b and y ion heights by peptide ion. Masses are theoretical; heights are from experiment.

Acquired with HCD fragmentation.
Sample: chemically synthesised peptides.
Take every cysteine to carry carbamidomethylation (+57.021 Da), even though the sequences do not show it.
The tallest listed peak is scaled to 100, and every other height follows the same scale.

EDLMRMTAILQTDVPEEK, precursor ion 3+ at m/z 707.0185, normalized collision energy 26
147.1128	4	y1
245.0768	5	b2
276.1554	7	y2
358.1609	4	b3
409.2005	1	y7^2
439.1989	1	b7^2
473.2298	10	y8^2
474.7175	19	b8^2
502.2508	74	y4
529.7719	11	y9^2
531.2595	25	b9^2
587.8016	12	b10^2
601.3192	30	y5
651.8309	7	b11^2
702.3547	10	b12^2
716.3461	36	y6
759.8682	1	b13^2
776.3430	1	b6
815.9271	1	y14^2
817.3938	92	y7
877.3906	7	b7
881.4473	1	y15^2
937.9894	4	y16^2
945.4524	60	y8
948.4277	63	b8
1058.5364	23	y9
1061.5118	100	b9
1171.6205	4	y10
1174.5958	29	b10
1302.6544	4	b11

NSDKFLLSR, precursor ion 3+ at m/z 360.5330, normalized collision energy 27
175.1190	14	y1
188.1212	6	y3^2
202.0822	3	b2
244.6632	1	y4^2
262.1510	68	y2
317.1092	1	b3
375.2350	100	y3
382.2449	8	y6^2
439.7584	4	y7^2
445.2041	2	b4
483.2744	10	y8^2
488.3191	31	y4
592.2725	8	b5
635.3875	32	y5
705.3566	2	b6
763.4825	2	y6

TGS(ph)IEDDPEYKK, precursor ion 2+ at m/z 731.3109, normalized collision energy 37
147.1128	12	y1
159.0764	12	b2
275.2078	23	y2
326.0748	10	b3
438.2711	28	y3
512.2351	1	y8^2
567.3137	4	y4
664.3665	100	y5
779.3934	15	y6
894.4203	23	y7
1023.4630	41	y8
1136.5470	7	y9

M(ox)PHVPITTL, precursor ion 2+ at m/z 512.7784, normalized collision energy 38
132.1019	56	y1
233.1496	68	y2
241.1150	3	b4^2
245.0954	6	b2
289.6414	13	b5^2
382.1544	47	b3
481.2228	100	b4
544.3341	4	y5
578.2755	18	b5
691.3596	18	b6
792.4073	2	b7
893.4550	2	b8

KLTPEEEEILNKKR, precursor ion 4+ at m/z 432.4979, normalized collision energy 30
175.1190	37	y1
242.1863	26	b2
273.1795	21	y4^2
285.1683	4	b5^2
303.2139	22	y2
329.7216	48	y5^2
343.2340	100	b3
386.2636	78	y6^2
431.3089	21	y3
440.2867	42	b4
450.7849	84	y7^2
462.2525	26	y11^3
515.3062	100	y8^2
545.3518	64	y4
569.3293	55	b5
579.8275	90	y9^2
644.3488	8	y10^2
658.4359	77	y5
692.8752	4	y11^2
698.3719	22	b6
771.5200	22	y6
827.4146	5	b7
900.5625	10	y7

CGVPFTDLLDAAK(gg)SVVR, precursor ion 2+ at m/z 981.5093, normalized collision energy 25
175.1190	4	y1
218.0594	8	b2
317.1278	26	b3
460.2878	8	y4
561.2490	3	b5
662.2966	3	b6
702.4257	6	y5
773.4628	5	y6
823.4490	100	y14^2
844.4999	8	y7
872.9832	7	y15^2
890.4077	2	b8
959.5269	15	y8
1072.6110	13	y9
1118.5187	4	b10
1185.6949	6	y10
1300.7219	7	y11
1401.7697	7	y12
1645.8907	17	y14

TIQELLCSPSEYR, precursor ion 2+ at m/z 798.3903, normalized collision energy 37
175.1190	25	y1
215.1390	26	b2
338.1823	42	y2
343.1976	22	b3
449.6898	1	y7^2
472.2402	21	b4
554.2569	3	y4
585.3243	4	b5
651.3097	47	y5
738.3417	51	y6
898.3723	100	y7
1011.4564	78	y8
1124.5405	49	y9
1253.5830	34	y10
1381.6416	19	y11

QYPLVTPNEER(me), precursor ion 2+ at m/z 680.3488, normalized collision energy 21
292.1292	31	b2
389.1819	2	b3
502.2660	2	b4
534.7878	100	y9^2
601.3344	11	b5
616.3195	5	y10^2
658.3155	31	y5
702.3821	4	b6
759.3632	54	y6
858.4316	14	y7
971.5156	4	y8
1068.5684	61	y9

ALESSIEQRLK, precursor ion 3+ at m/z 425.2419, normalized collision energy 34
147.1128	13	y1
185.1284	27	b2
260.1969	5	y2
337.2032	6	y5^2
393.7452	12	y6^2
416.2980	10	y3
437.2613	19	y7^2
480.7773	35	y8^2
544.3566	49	y4
545.2986	25	y9^2
601.8406	6	y10^2
673.3992	100	y5
786.4832	30	y6
873.5153	32	y7
960.5472	23	y8
1089.5898	3	y9

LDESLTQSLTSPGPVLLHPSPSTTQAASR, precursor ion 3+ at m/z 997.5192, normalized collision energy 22
229.1183	3	b2
358.1609	4	b3
445.1929	5	b4
558.2770	13	b5
620.3074	5	y12^2
659.3246	5	b6
733.3915	6	y14^2
787.3832	12	b7
831.4521	5	y16^2
859.9628	5	y17^2
874.4153	7	b8
908.4892	100	y18^2
952.0052	50	y19^2
987.4993	11	b9
1002.5291	93	y20^2
1059.0712	40	y21^2
1088.5470	7	b10
1102.5872	77	y22^2
1166.6165	37	y23^2
1175.5790	7	b11
1217.1403	42	y24^2
1273.6823	8	y25^2
1317.1982	4	y26^2

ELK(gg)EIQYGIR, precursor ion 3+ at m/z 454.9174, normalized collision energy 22
175.1190	4	y1
243.1339	3	b2
254.6475	8	y4^2
288.2030	3	y2
318.6768	6	y5^2
345.2245	39	y3
364.2029	2	b5^2
375.2189	3	y6^2
428.2322	2	b6^2
485.2718	7	b3
508.2878	100	y4
560.8091	17	y8^2
614.3144	4	b4
617.3511	2	y9^2
636.3464	30	y5
727.3985	4	b5
749.4304	2	y6
855.4570	3	b6

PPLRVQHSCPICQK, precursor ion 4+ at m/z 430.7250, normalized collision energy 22
147.1128	4	y1
275.1714	2	y2
276.8328	2	b7^3
305.8435	3	b8^3
323.1731	47	y5^2
359.1870	52	b9^3
391.5380	3	b10^3
403.1884	3	y6^2
414.7456	24	b7^2
429.2326	5	b11^3
435.2020	49	y3
446.7044	4	y7^2
458.2616	11	b8^2
482.5762	2	b12^3
509.2624	3	y12^3
525.2624	2	b13^3
538.2769	68	b9^2
541.6133	100	y13^3
548.2861	14	y4
586.8033	2	b10^2
643.3453	9	b11^2
645.3389	74	y5
691.4250	1	b6
723.3607	3	b12^2
805.3695	1	y6